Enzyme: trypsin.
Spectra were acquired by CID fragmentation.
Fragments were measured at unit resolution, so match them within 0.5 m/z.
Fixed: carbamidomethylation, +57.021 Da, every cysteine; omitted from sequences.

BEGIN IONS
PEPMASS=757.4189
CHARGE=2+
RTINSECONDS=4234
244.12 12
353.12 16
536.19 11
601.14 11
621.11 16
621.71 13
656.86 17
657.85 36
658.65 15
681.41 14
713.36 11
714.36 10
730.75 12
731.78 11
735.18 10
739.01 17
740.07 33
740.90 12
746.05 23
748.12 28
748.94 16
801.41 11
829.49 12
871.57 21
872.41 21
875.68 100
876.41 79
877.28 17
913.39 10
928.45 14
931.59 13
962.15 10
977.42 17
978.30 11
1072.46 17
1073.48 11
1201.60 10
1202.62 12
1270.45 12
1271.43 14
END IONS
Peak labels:
y2 +PK 244.12
y7 801.41
y10 +N[+0.9840]GV 1072.46
y11 +E 1201.60
y12²⁺ +I 657.85
b7 713.36
b9 +LS 913.39
y5 or y11²⁺ 601.14
y10+i 1073.48
Potential peptides:
1) AQIEN[+0.9840]GVLSIMIPK, 75%
Neutral mass: 1512.823 Da